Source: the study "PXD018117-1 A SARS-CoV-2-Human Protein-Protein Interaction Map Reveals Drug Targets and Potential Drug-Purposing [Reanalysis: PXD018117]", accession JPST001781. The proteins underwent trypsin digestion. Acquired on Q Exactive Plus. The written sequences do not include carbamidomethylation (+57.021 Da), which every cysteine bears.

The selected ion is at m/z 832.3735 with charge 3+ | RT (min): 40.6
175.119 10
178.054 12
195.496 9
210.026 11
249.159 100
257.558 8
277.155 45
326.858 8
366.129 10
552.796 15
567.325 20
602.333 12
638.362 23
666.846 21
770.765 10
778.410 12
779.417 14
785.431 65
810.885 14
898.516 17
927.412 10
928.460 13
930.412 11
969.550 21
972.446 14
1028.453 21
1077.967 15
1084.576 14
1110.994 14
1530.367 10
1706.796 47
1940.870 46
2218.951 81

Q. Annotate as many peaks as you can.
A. 175.119 y1, 567.325 y4, 638.362 y5, 785.431 y6, 898.516 y7, 969.550 y8, 1084.576 y9, 1706.796 y14, 1940.870 y16, 1028.453 y17²⁺, 2218.951 y18, 277.155 b2, 249.159 a2, 366.129 int. YDS

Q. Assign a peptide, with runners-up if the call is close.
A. LYYDSM[Oxidation]SYEDQDALFAYTKR, near certain